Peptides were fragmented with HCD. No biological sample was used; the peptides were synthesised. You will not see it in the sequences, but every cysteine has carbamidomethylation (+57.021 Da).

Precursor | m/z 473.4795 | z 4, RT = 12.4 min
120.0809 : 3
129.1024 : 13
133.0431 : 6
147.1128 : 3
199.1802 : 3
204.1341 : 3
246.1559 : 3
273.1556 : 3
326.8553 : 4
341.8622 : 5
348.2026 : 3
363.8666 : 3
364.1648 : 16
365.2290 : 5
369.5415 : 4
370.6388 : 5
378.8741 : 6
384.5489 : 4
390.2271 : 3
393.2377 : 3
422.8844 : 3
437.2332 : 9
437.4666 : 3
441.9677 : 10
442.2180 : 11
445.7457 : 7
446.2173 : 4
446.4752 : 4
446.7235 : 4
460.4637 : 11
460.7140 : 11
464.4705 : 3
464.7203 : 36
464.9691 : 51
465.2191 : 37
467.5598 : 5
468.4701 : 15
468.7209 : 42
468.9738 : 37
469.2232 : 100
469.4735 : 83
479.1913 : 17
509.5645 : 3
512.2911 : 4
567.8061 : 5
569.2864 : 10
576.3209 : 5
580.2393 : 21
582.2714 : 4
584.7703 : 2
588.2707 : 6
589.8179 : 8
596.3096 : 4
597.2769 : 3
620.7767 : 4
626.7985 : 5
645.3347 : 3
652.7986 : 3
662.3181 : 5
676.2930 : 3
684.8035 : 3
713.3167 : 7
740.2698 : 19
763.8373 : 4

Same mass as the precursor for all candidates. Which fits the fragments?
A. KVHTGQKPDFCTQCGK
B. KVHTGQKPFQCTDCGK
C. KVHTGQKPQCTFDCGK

Answer: B
Ion matches (b and y): 12 for A, 20 for B and 13 for C.

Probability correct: 0.99
Peak labels:
147.1128 y1
204.1341 y2
364.1648 y3
479.1913 y4
580.2393 y5
740.2698 y6
370.6388 y6²⁺
620.7767 y10²⁺
684.8035 y11²⁺
713.3167 y12²⁺
763.8373 y13²⁺
509.5645 y13³⁺
588.2707 y15³⁺
365.2290 b3
390.2271 b7²⁺
512.2911 b9²⁺
341.8622 b9³⁺
576.3209 b10²⁺
384.5489 b10³⁺
582.2714 b15³⁺
129.1024 y1-H2O
676.2930 y11-NH3²⁺
348.2026 b3-NH3
567.8061 b10-NH3²⁺
468.9738 precursor-H2O⁴⁺
469.2232 precursor-NH3⁴⁺
120.0809 imm. F
133.0431 imm. C(cam)
469.4735 precursor-NH3⁴⁺ isotope